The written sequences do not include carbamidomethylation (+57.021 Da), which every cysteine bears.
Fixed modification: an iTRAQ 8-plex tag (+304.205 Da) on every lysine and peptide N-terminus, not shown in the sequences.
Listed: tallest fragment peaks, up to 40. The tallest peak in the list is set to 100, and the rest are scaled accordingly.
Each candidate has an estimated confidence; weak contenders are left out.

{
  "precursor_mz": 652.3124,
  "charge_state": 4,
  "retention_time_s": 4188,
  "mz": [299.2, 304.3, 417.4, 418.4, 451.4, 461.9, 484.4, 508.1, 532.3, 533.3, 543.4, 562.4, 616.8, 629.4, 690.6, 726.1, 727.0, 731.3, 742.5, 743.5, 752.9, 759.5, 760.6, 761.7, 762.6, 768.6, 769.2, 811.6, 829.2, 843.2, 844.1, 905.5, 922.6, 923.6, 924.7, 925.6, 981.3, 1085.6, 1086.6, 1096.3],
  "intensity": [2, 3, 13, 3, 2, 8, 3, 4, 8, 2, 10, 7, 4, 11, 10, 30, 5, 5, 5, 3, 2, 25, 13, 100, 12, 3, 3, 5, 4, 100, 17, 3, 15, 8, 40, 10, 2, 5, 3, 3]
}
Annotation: 304.3 is y2 +ER | 417.4 is y3 +L | 532.3 is y4 +D | 759.5 is y6 +LN | 922.6 is y7 +Y | 461.9 is y7(2+) | 1085.6 is y8 +Y | 543.4 is y8(2+) | 690.6 is b9(2+) | 726.1 is b10(2+) +A | 761.7 is b11(2+) +A | 843.2 is b12(2+) +Y | 924.7 is b13(2+) +Y | 981.3 is b14(2+) +L | 629.4 is y5-NH3 | 742.5 is y6-NH3 | 905.5 is y7-NH3 | 451.4 is a2 | 418.4 is y3 iso1 | 533.3 is y4 iso1 | 760.6 is y6 iso1 | 923.6 is y7 iso1 | 1086.6 is y8 iso1
Sequence: SSEYHLEDNAAYYLNDLER
Match confidence: 0.99
Not ruled out: -
Modified residues: only the fixed ones | Theoretical neutral mass: 2605.2239 Da | Matched intensity: 82% | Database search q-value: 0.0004 | From protein: Guanine nucleotide-binding protein G(z) subunit alpha (Gnaz, P19627) | Position in protein: 144-162

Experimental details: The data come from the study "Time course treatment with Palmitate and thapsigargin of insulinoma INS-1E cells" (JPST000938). The specimen is from Rattus rattus. Recorded for this sample: material: INS-1E insulinoma cells; strain: INS-1E. Digestion of the proteins employed trypsin. Instrument and fragmentation method: LTQ Orbitrap Velos, CID. Fragment masses are of low resolution, good to about 0.5 m/z.